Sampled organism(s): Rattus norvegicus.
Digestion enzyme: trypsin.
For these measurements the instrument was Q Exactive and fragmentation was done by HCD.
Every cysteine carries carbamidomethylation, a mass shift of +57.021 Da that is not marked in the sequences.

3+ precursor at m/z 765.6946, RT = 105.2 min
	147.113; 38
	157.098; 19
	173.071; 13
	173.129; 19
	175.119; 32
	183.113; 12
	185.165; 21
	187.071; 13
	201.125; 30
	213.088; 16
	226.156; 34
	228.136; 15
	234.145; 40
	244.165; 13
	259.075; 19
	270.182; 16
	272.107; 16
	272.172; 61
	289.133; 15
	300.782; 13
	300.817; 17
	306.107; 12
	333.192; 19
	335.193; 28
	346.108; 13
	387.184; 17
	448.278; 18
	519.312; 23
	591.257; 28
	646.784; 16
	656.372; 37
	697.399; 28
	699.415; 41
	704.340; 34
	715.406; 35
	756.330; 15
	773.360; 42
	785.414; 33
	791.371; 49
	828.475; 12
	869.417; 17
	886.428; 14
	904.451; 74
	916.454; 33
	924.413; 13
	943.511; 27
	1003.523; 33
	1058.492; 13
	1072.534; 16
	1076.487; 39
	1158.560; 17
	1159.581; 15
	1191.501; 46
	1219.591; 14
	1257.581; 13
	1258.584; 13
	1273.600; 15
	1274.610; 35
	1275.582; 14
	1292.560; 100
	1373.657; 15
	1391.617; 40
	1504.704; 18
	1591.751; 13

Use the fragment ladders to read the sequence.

The precursor ion at m/z 765.6946 carries charge 3+, so its neutral mass is 2294.062 Da.

Stepping through the y ions from the C-terminus, beginning from water plus a proton (19.018):
y1 147.113: +128.095 = K
y2 234.145: +87.032 = S
y3 335.193: +101.048 = T
y4 448.278: +113.085 = L/I
y5 519.312: +71.034 = A
y6 656.372: +137.060 = H
y7 785.414: +129.042 = E
y8 916.454: +131.040 = M
y9 1076.487: +160.033 = C(+57.02)
y10 1191.501: +115.014 = D
y11 1292.560: +101.059 = T
y12 1391.617: +99.057 = V
y13 1504.704: +113.087 = L/I
y14 1591.751: +87.047 = S
Spacing between the final y ion and MH+: 703.32 = an unread stretch

Start at 1.007 (a proton) and follow the b series from the N-terminus:
b2 289.133: +288.126 = a gap that fits C(+57.02) + K (order open)
b? 591.257: +302.124 = an unread stretch
b? 704.340: +113.083 = L/I
b? 791.371: +87.031 = S
b? 904.451: +113.080 = L/I
b? 1003.523: +99.072 = V
b? 1219.591: +216.068 = a gap that fits D + T, or E + S (order open)

These singly charged ions give only part of the sequence: <288.126><302.124>LSLVTDCMEHALTSK. L is written for L/I.

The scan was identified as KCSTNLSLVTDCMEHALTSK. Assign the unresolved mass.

288.126: KC(cam), 288.126 by calculation
302.124: STN, 302.123 by calculation
Peptide mass: 2294.070 Da (calculated).

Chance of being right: 99%
Peak annotations: [(147.113, "y1"), (173.129, "int(LS-28)"), (183.113, "int(LS-18)"), (201.125, "int(LS)"), (228.136, "int(NL)"), (234.145, "y2"), (272.107, "b2-17"), (289.133, "b2"), (335.193, "y3"), (387.184, "b7-18^2+"), (448.278, "y4"), (519.312, "y5"), (591.257, "b5"), (646.784, "y11^2+"), (656.372, "y6"), (704.340, "b6"), (773.360, "b7-18"), (785.414, "y7"), (791.371, "b7"), (904.451, "b8"), (916.454, "y8"), (924.413, "b16^2+"), (1003.523, "b9"), (1076.487, "y9"), (1191.501, "y10"), (1219.591, "b11"), (1292.560, "y11"), (1391.617, "y12"), (1504.704, "y13"), (1591.751, "y14")]